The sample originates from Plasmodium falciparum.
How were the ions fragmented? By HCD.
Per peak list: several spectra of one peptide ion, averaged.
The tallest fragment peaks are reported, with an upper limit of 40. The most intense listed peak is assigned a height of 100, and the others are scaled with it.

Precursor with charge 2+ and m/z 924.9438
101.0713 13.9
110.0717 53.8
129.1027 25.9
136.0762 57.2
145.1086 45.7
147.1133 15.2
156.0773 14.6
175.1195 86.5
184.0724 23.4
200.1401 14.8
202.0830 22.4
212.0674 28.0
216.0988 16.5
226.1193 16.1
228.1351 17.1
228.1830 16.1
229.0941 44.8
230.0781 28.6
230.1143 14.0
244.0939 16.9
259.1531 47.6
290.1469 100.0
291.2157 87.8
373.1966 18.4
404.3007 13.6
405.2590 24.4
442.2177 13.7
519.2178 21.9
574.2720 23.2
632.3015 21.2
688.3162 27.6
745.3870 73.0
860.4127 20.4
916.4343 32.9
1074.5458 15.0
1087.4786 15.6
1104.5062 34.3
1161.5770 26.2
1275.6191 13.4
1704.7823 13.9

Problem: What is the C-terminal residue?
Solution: R, that is, arginine.

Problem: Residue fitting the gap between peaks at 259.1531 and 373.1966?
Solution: The separation is 114.0435, consistent with asparagine (N) at residue mass 114.0429.

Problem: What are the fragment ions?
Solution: 175.1195 -> y1 | 290.1469 -> y2 | 519.2178 -> y4 | 632.3015 -> y5 | 745.3870 -> y6 | 860.4127 -> y7 | 1074.5458 -> y9 | 1161.5770 -> y10 | 1275.6191 -> y11 | 259.1531 -> b1 | 373.1966 -> b2 | 574.2720 -> b4 | 688.3162 -> b5 | 1104.5062 -> b9 | 442.2177 -> b3-H2O | 1087.4786 -> b9-NH3 | 916.4343 -> precursor-NH3++ | 184.0724 -> internal-NS-H2O | 200.1401 -> internal-IN-CO | 202.0830 -> internal-NS | 228.1351 -> internal-IN | 229.0941 -> internal-NN | 230.0781 -> internal-ND | 145.1086 -> intact tag

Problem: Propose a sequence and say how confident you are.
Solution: [+144.1021]-NNSNNSTLDIINDDR, 99%

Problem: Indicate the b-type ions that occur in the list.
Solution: b1, b2, b4, b5 and b9.